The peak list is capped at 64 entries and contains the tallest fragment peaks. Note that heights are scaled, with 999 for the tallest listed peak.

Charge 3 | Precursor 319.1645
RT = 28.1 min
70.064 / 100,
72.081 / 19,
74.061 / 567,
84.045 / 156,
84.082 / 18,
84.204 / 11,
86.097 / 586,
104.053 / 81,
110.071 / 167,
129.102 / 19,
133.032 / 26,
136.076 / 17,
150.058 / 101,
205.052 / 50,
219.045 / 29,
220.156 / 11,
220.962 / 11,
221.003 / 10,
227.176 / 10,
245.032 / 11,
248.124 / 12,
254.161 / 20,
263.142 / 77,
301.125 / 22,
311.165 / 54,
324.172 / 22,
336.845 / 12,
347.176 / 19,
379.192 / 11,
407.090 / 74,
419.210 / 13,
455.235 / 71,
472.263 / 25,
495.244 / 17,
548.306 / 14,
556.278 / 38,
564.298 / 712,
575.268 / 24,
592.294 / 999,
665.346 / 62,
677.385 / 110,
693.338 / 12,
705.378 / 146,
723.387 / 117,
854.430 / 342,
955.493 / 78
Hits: {"TPRSGGHLM": 0.98}
Chemical formula: C39H66N14O12S; Theoretical neutral mass: 954.4705 Da; Error: +1.2 ppm; Bond coverage: 5 of 8; Protein match: Mediator of RNA polymerase II transcription subunit 1 (MED1, Q15648); Position in protein: 212-220; Observed mass: 954.472 Da; Order taken from the database: R3-G6
Labelled peaks:
592.294,internal PRSGGH
86.097,immonium L/I
74.061,a1
854.430,y8
110.071,immonium H
150.058,y1
70.064,immonium P
104.053,immonium M
263.142,y2
455.235,internal PRSGG
665.346,a7
556.278,b6
254.161,internal PR
347.176,b7^2+
419.210,y8-17^2+
693.338,b7
379.192,y7^2+

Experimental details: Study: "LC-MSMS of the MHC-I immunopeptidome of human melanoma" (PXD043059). Sample origin: Homo sapiens. Sample details: extract: MHC class I immunoprecipitated peptides. No protease was used to prepare these peptides. Acquisition instrument: orbitrap.